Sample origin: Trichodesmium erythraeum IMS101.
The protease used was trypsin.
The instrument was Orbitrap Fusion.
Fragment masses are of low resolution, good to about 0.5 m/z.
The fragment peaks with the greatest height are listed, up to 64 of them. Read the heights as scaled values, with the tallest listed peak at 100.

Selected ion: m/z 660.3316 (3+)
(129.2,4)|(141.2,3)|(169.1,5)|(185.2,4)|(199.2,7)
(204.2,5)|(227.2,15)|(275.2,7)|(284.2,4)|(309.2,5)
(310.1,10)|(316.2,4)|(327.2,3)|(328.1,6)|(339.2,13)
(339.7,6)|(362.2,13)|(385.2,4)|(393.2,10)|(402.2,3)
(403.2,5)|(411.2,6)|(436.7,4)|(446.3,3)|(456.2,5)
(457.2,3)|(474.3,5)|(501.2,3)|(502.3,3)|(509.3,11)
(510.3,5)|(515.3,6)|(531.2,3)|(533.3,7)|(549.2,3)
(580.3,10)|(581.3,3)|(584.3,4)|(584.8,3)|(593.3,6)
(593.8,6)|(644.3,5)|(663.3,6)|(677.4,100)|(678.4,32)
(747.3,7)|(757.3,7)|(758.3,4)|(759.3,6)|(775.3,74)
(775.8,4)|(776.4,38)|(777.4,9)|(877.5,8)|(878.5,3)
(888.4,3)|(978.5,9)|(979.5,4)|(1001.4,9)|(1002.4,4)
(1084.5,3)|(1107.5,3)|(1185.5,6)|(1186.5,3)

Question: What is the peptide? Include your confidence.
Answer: TGDKMEIPETTVPAFSAGK (secure, 99%)

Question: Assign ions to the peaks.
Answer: y2 (204.2), y3 (275.2), y7++ (339.2), y4 (362.2), b4-NH3 (385.2), b4 (402.2), b8++ (436.7), b9++ (501.2), y5 (509.3), y5 M+1 (510.3), b5-H2O (515.3), b5 (533.3), y6 (580.3), y6 M+1 (581.3), b6-H2O (644.3), y7 (677.4), y7 M+1 (678.4), a7 (747.3), b7-H2O (757.3), b7 (775.3), y9 (877.5), y9 M+1 (878.5), b17++ (888.4), y10 (978.5), y10 M+1 (979.5), b9 (1001.4), b9 M+1 (1002.4), b10-H2O (1084.5), y11 (1107.5), b11-H2O (1185.5)

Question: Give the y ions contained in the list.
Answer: y2, y3, y4, y5, y6, y7, y9, y10 and y11.

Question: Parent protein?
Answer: Bacterial nucleoid protein Hbs (Tery_1610, Q115D5), residues 65 to 83.

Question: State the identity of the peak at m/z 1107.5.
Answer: That's y11 at m/z 1107.5, in other words the last 11 residues (ETTVPAFSAGK), charge 1+.